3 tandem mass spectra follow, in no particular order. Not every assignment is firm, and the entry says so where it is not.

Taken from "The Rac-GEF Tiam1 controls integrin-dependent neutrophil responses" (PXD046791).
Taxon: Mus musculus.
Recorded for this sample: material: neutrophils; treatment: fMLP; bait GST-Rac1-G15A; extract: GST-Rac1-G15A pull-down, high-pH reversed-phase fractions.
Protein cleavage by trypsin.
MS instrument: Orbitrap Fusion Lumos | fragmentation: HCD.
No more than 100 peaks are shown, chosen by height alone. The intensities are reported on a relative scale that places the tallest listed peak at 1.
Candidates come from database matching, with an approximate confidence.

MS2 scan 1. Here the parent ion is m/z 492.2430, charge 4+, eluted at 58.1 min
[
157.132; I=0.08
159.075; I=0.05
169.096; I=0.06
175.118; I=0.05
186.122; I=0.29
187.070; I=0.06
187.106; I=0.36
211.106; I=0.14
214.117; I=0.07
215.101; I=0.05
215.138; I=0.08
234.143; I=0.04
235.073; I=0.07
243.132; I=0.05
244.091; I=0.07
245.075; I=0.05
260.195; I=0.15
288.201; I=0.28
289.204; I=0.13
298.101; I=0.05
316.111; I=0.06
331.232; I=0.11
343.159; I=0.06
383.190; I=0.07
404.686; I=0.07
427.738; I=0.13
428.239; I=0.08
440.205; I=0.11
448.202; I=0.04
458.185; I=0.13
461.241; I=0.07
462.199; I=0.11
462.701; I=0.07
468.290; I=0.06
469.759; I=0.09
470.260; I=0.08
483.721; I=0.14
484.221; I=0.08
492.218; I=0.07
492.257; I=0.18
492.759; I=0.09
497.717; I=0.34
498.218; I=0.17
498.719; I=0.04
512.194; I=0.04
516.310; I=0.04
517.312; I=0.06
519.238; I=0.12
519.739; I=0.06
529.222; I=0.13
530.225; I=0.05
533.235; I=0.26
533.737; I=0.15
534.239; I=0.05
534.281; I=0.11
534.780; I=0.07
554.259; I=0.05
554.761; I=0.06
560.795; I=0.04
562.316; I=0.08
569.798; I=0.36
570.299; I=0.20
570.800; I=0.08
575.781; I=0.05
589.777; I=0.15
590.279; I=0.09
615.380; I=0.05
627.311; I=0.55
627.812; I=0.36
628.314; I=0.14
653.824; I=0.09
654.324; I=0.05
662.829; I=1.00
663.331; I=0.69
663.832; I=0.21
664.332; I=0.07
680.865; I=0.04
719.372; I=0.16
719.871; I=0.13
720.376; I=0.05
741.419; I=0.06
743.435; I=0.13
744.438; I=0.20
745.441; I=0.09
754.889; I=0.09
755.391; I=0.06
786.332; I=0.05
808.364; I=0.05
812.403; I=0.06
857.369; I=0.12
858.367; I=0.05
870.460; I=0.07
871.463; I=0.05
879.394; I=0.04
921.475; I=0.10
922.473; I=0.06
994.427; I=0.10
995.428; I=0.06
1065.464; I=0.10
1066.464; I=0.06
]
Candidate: NVQ[Deamidated]DAIADAEQRGEHALK
Conf.: tentative
Other possibilities: N[Deamidated]VQDAIADAEQRGEHALK - tentative
Protein: Keratin, type II cytoskeletal 2 epidermal (KRT2, P35908)
Assigned peaks for the leading candidate:
| m/z | ion |
|---|---|
| 260.195 | y2 |
| 331.232 | y3 |
| 468.290 | y4 |
| 469.759 | y8^2+ |
| 534.281 | y9^2+ |
| 569.798 | y10^2+ |
| 627.311 | y11^2+ |
| 662.829 | y12^2+ |
| 719.372 | y13^2+ |
| 754.889 | y14^2+ |
| 812.403 | y15^2+ |
| 214.117 | b2 |
| 343.159 | b3 |
| 458.185 | b4 |
| 529.222 | b5 |
| 461.241 | y8-NH3^2+ |
| 560.795 | y10-H2O^2+ |
| 653.824 | y12-H2O^2+ |
| 512.194 | b5-NH3 |
| 186.122 | a2 |
| 159.075 | int DA-CO |
| 187.070 | int DA |
| 245.075 | int Q[Deamidated]D |
| 316.111 | int Q[Deamidated]DA |
| 470.260 | y8^2+ isotope |
| 530.225 | b5 isotope |
| 534.780 | y9^2+ isotope |
| 570.299 | y10^2+ isotope |
| 570.800 | y10^2+ 2nd isotope |
| 627.812 | y11^2+ isotope |
| 628.314 | y11^2+ 2nd isotope |
| 654.324 | y12-H2O^2+ isotope |
| 663.331 | y12^2+ isotope |
| 663.832 | y12^2+ 2nd isotope |
| 664.332 | y12^2+ 3rd isotope |
| 719.871 | y13^2+ isotope |
| 720.376 | y13^2+ 2nd isotope |
| 755.391 | y14^2+ isotope |

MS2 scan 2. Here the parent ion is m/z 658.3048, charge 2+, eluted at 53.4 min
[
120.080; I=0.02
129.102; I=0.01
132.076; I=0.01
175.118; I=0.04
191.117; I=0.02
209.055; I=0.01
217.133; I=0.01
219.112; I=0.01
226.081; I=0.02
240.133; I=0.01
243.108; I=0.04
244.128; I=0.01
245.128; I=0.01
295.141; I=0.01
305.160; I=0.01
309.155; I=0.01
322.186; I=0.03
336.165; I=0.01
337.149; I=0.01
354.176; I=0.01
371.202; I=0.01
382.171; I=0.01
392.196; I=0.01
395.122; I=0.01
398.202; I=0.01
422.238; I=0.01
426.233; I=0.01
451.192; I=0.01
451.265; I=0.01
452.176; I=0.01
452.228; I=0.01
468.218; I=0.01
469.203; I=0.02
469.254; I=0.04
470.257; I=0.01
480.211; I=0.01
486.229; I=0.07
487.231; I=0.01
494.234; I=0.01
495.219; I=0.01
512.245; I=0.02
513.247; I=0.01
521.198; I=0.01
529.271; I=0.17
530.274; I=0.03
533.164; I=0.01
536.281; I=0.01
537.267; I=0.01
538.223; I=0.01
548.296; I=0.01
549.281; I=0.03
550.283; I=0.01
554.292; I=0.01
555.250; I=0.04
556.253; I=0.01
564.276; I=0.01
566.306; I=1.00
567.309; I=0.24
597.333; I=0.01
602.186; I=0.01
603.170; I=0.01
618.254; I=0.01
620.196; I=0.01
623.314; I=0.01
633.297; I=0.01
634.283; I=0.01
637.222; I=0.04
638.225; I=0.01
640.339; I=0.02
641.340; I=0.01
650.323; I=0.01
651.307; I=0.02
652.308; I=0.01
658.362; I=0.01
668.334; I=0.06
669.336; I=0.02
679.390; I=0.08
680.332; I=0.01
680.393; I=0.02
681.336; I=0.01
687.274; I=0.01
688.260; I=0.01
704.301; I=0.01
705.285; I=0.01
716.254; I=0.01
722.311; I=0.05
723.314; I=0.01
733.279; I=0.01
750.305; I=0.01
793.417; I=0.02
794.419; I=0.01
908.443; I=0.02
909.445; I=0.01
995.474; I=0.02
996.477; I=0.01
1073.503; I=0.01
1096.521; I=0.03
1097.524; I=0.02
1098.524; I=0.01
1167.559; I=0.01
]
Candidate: NQKDC[Trioxidation]IPFFR
Conf.: fairly confident
Bond coverage: 8 of 9; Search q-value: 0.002; Protein: Myeloperoxidase (Mpo, P11247)
Assigned peaks:
| m/z | ion |
|---|---|
| 175.118 | y1 |
| 322.186 | y2 |
| 469.254 | y3 |
| 566.306 | y4 |
| 679.390 | y5 |
| 1073.503 | y8 |
| 243.108 | b2 |
| 371.202 | b3 |
| 486.229 | b4 |
| 637.222 | b5 |
| 750.305 | b6 |
| 305.160 | y2-NH3 |
| 452.228 | y3-NH3 |
| 548.296 | y4-H2O |
| 549.281 | y4-NH3 |
| 226.081 | b2-NH3 |
| 354.176 | b3-NH3 |
| 468.218 | b4-H2O |
| 469.203 | b4-NH3 |
| 620.196 | b5-NH3 |
| 733.279 | b6-NH3 |
| 722.311 | a6 |
| 217.133 | int PF-CO |
| 244.128 | int KD |
| 245.128 | int PF |
| 295.141 | int FF |
| 392.196 | int PFF |
| 395.122 | int KDC[Trioxidation] |
| 120.080 | immonium F |
| 470.257 | y3 isotope |
| 487.231 | b4 isotope |
| 550.283 | y4-NH3 isotope |
| 567.309 | y4 isotope |
| 638.225 | b5 isotope |
| 680.393 | y5 isotope |
| 723.314 | a6 isotope |

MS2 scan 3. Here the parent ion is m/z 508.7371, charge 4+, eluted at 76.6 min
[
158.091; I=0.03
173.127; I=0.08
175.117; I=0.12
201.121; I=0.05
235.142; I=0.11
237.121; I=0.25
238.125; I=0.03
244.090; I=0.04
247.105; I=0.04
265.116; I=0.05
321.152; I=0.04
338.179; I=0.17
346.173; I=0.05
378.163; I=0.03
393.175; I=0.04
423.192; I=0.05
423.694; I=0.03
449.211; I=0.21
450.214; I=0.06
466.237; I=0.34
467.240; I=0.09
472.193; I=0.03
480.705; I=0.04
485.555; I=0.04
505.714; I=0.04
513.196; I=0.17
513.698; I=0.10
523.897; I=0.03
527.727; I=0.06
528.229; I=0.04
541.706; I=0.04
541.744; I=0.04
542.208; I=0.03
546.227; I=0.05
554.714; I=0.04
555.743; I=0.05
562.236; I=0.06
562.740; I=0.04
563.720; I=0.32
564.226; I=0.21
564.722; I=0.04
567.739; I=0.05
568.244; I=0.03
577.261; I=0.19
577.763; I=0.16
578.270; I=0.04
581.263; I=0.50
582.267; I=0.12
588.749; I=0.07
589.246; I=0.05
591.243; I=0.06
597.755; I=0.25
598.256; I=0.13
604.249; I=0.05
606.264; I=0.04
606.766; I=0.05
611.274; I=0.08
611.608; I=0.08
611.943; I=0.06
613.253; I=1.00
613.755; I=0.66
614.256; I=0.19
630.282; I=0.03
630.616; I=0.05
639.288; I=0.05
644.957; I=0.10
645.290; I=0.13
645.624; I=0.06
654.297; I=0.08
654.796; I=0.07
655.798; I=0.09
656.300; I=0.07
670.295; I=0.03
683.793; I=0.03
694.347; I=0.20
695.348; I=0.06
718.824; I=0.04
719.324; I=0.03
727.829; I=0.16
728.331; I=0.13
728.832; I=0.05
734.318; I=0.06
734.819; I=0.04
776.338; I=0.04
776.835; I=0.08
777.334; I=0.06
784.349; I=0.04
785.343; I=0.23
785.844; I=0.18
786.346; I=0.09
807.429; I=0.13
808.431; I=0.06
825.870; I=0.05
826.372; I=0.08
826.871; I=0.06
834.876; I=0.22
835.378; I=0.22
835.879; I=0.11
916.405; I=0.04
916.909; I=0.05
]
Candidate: VTYVDFLAYDILDQYR plus a calcium ion in place of two protons (+37.947 Da), site not determined
Conf.: fairly confident
Assigned peaks:
| m/z | ion |
|---|---|
| 175.117 | y1 |
| 338.179 | y2 |
| 466.237 | y3 |
| 581.263 | y4 |
| 694.347 | y5 |
| 807.429 | y6 |
| 480.705 | y7^2+ |
| 562.236 | y8^2+ |
| 597.755 | y9^2+ |
| 654.297 | y10^2+ |
| 727.829 | y11^2+ |
| 785.343 | y12^2+ |
| 834.876 | y13^2+ |
| 916.405 | y14^2+ |
| 201.121 | b2 |
| 158.091 | y1-NH3 |
| 321.152 | y2-NH3 |
| 449.211 | y3-NH3 |
| 472.193 | y7-NH3^2+ |
| 588.749 | y9-H2O^2+ |
| 645.290 | y10-H2O^2+ |
| 718.824 | y11-H2O^2+ |
| 776.338 | y12-H2O^2+ |
| 776.835 | y12-NH3^2+ |
| 825.870 | y13-H2O^2+ |
| 346.173 | b3-H2O |
| 173.127 | a2 |
| 237.121 | int TY-CO |
| 244.090 | int DQ |
| 247.105 | int TY-H2O |
| 265.116 | int TY |
| 378.163 | int YVD |
| 238.125 | int TY-CO isotope |
| 450.214 | y3-NH3 isotope |
| 467.240 | y3 isotope |
| 562.740 | y8^2+ isotope |
| 582.267 | y4 isotope |
| 589.246 | y9-H2O^2+ isotope |
| 598.256 | y9^2+ isotope |
| 654.796 | y10^2+ isotope |
| 695.348 | y5 isotope |
| 719.324 | y11-H2O^2+ isotope |
| 728.331 | y11^2+ isotope |
| 728.832 | y11^2+ 2nd isotope |
| 777.334 | y12-NH3^2+ isotope |
| 785.844 | y12^2+ isotope |
| 786.346 | y12^2+ 2nd isotope |
| 808.431 | y6 isotope |
| 826.372 | y13-H2O^2+ isotope |
| 826.871 | y13-H2O^2+ 2nd isotope |
| 835.378 | y13^2+ isotope |
| 835.879 | y13^2+ 2nd isotope |
| 916.909 | y14^2+ isotope |